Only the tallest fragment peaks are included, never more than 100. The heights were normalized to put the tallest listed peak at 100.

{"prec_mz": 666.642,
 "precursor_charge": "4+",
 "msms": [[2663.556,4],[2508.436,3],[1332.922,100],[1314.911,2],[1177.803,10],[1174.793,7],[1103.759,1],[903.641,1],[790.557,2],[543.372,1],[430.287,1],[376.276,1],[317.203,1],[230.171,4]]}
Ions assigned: whole tag at 230.171; y(1) at 376.276; y(2)-NH3 at 430.287; precursor at 2663.556
Best candidate: (tmt)-EGVHGGGLNK(tmt)K(tmt)AYSMAK(tmt)
Probability: 60%
Not ruled out: other, 40%

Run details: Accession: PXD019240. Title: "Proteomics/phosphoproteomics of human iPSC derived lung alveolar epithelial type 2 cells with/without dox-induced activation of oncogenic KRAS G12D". The biological material was derived from Homo sapiens. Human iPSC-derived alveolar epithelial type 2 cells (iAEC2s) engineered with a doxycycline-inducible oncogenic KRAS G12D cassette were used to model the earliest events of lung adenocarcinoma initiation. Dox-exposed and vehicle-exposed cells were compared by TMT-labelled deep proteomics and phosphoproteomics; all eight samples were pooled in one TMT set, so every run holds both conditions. Conditions of this sample: strain: iPSC line with NKX2-1 GFP and SFTPC tdTomato reporters; material: iPSC-derived alveolar epithelial type 2 cells; genotype: doxycycline-inducible KRAS G12D in AAVS1; extract: whole proteome; tmt mix: doxycycline vs vehicle. Proteins were digested with trypsin. MS instrument: Q Exactive HF-X. Processing: isotope clusters collapsed and converted to charge 1; other peaks left as measured.